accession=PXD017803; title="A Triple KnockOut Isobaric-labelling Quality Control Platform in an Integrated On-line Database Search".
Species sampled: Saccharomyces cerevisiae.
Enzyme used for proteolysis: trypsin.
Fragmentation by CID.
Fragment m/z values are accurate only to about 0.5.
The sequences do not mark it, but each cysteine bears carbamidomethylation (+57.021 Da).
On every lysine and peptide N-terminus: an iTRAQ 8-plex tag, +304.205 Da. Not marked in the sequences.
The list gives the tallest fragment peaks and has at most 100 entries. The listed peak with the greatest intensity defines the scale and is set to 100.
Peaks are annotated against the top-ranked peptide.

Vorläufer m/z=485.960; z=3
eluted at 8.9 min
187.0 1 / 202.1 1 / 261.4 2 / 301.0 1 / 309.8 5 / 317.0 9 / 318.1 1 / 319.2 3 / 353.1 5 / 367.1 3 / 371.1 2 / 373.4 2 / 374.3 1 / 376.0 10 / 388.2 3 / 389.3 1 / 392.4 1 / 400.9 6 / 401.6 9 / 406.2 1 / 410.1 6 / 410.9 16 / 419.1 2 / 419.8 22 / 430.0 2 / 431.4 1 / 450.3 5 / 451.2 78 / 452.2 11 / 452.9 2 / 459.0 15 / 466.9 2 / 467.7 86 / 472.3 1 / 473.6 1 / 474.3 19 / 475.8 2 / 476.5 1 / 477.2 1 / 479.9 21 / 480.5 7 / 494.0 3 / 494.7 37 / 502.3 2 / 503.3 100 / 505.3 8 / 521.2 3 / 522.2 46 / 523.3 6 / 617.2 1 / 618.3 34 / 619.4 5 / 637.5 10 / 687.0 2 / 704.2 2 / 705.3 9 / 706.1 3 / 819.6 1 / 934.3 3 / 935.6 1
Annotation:
  451.2 y1
  522.2 y2
  319.2 y3++
  376.0 y4++
  419.8 y5++
  505.3 b2
  618.3 b3
  705.3 b4
  353.1 b4++
  410.1 b5++
  934.3 b6
  467.7 b6++
  503.3 b7++
  367.1 y4-H2O++
  401.6 b5-H2O++ or b5-NH3++
  494.7 b7-H2O++ or b7-NH3++
  479.9 p-H2O+++
  452.2 y1 isotope
  523.3 y2 isotope
  619.4 b3 isotope
  706.1 b4 isotope
Leading candidate: SIISNDAK [firm, 99%]
Elemental formula: C49[13C]14H110N16[15N]2O20
Calculated mass: 1454.8554 Da
Backbone bonds with an ion: 6 of 7
From protein: Eisosome protein 1 (EIS1, Q05050)
Protein positions: 441-448
Taxon: Saccharomyces cerevisiae